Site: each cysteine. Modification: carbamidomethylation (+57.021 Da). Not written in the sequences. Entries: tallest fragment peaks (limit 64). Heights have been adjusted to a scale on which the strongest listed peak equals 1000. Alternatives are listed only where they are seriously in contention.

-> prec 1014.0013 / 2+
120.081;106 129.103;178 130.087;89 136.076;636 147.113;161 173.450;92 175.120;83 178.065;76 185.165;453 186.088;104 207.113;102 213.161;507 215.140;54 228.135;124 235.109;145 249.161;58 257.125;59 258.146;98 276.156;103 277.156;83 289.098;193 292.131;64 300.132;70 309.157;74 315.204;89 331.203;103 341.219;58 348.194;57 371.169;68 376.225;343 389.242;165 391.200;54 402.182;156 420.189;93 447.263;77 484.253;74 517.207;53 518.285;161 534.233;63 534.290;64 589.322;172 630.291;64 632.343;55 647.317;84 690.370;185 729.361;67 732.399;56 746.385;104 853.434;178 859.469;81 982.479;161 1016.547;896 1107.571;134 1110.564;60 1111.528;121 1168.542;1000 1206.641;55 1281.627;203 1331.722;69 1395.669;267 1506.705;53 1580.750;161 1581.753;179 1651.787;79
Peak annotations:
ion	m/z
y1	147.113
y2	276.156
y3	389.242
y4	518.285
y5	589.322
y6	690.370
y7	853.434
y8	982.479
y9	1111.528
y10	1168.542
y11	1281.627
y12	1395.669
y14	1580.750
y15	1651.787
b2	213.161
b3	376.225
b4	447.263
b6	632.343
b7	746.385
b8	859.469
y1-H2O	129.103
y1-NH3	130.087
y2-H2O	258.146
y13-NH3	1506.705
b7-NH3	729.361
a2	185.165
int(GQ)	186.088
int(YA-CO)	207.113
int(NI)	228.135
int(YA)	235.109
int(LY-CO)	249.161
int(AGQ)	257.125
int(LY)	277.156
int(YAG)	292.131
int(GQN)	300.132
int(LYA)	348.194
int(AGQN)	371.169
int(YAGQ)	420.189
Imm-Y	136.076
y14 iso1	1581.753
Proposed peptides:
  VLYAGQNIGEEYTAELEK: firm
Calculated monoisotopic mass: 2025.9895 Da | Precursor error: -0.7 ppm | Intensity explained: 72% | Cleavages seen: 15 of 17 | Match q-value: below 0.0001

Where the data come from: Experimental condition: organism: mouse cecal microbiota; treatment: 100% U-13C glucose labelling; medium: deoxygenated M9 medium with 0.3 g/L sodium thioglycolate; setting: anaerobic incubation. Protein cleavage by trypsin. Tandem mass spectra were obtained on Orbitrap Fusion Lumos by means of HCD fragmentation.